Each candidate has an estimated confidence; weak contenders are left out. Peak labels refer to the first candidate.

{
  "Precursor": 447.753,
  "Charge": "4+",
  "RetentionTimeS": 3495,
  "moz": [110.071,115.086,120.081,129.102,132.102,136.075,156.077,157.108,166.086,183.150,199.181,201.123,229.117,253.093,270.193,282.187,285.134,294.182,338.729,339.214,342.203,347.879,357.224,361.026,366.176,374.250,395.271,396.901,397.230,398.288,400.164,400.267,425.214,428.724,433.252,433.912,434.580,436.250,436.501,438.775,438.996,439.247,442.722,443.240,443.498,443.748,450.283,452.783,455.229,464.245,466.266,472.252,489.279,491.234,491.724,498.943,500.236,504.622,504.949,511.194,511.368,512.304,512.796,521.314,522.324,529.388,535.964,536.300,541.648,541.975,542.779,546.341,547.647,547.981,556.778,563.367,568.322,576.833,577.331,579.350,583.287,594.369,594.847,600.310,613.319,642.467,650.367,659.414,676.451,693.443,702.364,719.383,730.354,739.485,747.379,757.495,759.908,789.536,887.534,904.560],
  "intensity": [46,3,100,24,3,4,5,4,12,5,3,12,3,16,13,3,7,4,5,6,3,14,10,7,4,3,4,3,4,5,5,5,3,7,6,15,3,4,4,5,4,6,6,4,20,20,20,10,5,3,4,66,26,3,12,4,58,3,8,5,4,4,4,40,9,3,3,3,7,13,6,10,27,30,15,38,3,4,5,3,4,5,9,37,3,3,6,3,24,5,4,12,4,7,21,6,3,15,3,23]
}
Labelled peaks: 166.09 = y1 | 294.18 = y2 | 450.28 = y3 | 563.37 = y4 | 282.19 = y4^2+ | 676.45 = y5 | 338.73 = y5^2+ | 789.54 = y6 | 395.27 = y6^2+ | 904.56 = y7 | 452.78 = y7^2+ | 521.31 = y8^2+ | 347.88 = y8^3+ | 594.85 = y9^2+ | 396.90 = y9^3+ | 759.91 = y12^2+ | 270.19 = b2 | 357.22 = b3 | 472.25 = b4 | 600.31 = b5 | 747.38 = b6 | 442.72 = b7^2+ | 500.24 = b8^2+ | 556.78 = b9^2+ | 613.32 = b10^2+ | 498.94 = b12^3+ | 541.65 = b13^3+ | 433.25 = y3-NH3 | 546.34 = y4-NH3 | 887.53 = y7-NH3 | 512.30 = y8-H2O^2+ | 512.80 = y8-NH3^2+ | 650.37 = y10-NH3^2+ | 339.21 = b3-H2O | 455.23 = b4-NH3 | 583.29 = b5-NH3 | 730.35 = b6-NH3 | 491.23 = b8-H2O^2+ | 491.72 = b8-NH3^2+ | 719.38 = a6 | 443.50 = p-NH3^4+ | 201.12 = internal LS | 229.12 = internal DI | 253.09 = internal HD | 285.13 = internal FH | 342.20 = internal DIL | 366.18 = internal HDI | 398.29 = internal IRK | 400.16 = internal FHD | 511.37 = internal LIRK | 110.07 = H immonium | 120.08 = F immonium | 443.75 = p-NH3^4+ M+1
Call: RLSDQFHDILIRKF
Match probability: 99%
Other contenders: none in contention
PTMs: none | Formula: C82H130N24O21 | Monoisotopic mass: 1786.9842 Da | Intensity explained: 71% | Bonds covered: 12 of 13 | Source protein: Programmed cell death protein 6 (PDCD6, O75340) | Protein positions: 125-138 | Measured neutral mass: 1786.983 Da | Order taken from the database: R1-L2

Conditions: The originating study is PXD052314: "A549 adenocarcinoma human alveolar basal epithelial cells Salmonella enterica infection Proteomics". The study covers Escherichia coli and Homo sapiens. Conditions of this sample: strain: A549; material: cells. Enzyme field: none; sample not digested. Fragment spectra were generated by HCD and measured on Orbitrap Exploris 480.